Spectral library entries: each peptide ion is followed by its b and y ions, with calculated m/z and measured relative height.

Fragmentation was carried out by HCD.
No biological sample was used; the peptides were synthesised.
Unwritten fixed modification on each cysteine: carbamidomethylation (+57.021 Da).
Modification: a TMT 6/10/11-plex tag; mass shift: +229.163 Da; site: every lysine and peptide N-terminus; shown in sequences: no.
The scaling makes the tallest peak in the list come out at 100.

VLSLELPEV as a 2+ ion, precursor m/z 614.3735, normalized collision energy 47
#1 529.355 <100> <b3>
#2 329.239 <66> <b1>
#3 771.481 <49> <b5>
#4 442.323 <47> <b2>
#5 642.439 <41> <b4>
#6 344.182 <24> <y3>
#7 247.129 <6> <y2>
#8 118.086 <4> <y1>
#9 884.565 <2> <b6>

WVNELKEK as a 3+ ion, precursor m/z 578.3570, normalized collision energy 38
#1 416.250 <100> <b1>
#2 659.411 <89> <y7(2+)>
#3 376.276 <72> <y1>
#4 488.334 <70> <y4(2+)>
#5 609.877 <64> <y6(2+)>
#6 505.318 <44> <y2>
#7 515.318 <42> <b2>
#8 758.403 <34> <b4>
#9 629.361 <23> <b3>
#10 431.792 <22> <y3(2+)>
#11 614.876 <22> <b6(2+)>
#12 679.398 <21> <b7(2+)>
#13 552.855 <19> <y5(2+)>
#14 862.576 <12> <y3>
#15 871.488 <12> <b5>
#16 1218.746 <8> <y6>
#17 975.660 <7> <y4>
#18 1104.703 <3> <y5>
#19 1317.814 <2> <y7>

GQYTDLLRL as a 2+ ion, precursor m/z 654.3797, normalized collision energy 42
#1 794.388 <100> <b5>
#2 514.371 <51> <y4>
#3 401.287 <49> <y3>
#4 415.250 <32> <b2>
#5 578.314 <18> <b3>
#6 907.472 <18> <b6>
#7 287.192 <17> <b1>
#8 288.203 <13> <y2>
#9 679.361 <7> <b4>
#10 1020.556 <6> <b7>
#11 588.832 <5> <b8(2+)>
#12 1021.568 <5> <y8>
#13 629.398 <4> <y5>
#14 730.446 <3> <y6>
#15 893.509 <3> <y7>
#16 132.102 <2> <y1>

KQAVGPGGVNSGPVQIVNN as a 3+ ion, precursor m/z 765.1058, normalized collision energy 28
#1 755.941 <100> <b12(2+)>
#2 918.031 <68> <b15(2+)>
#3 854.001 <51> <b14(2+)>
#4 974.573 <32> <b16(2+)>
#5 247.104 <29> <y2>
#6 683.914 <29> <b10(2+)>
#7 727.430 <27> <b11(2+)>
#8 626.893 <23> <b9(2+)>
#9 1024.107 <19> <b17(2+)>
#10 346.172 <12> <y3>
#11 133.061 <6> <y1>
#12 577.358 <5> <b8(2+)>
#13 587.315 <4> <y5>
#14 804.467 <4> <b13(2+)>
#15 885.592 <4> <b4>
#16 459.256 <3> <y4>
#17 443.300 <2> <b4(2+)>
#18 548.848 <2> <b7(2+)>
#19 1252.778 <2> <b9>
#20 1366.821 <2> <b10>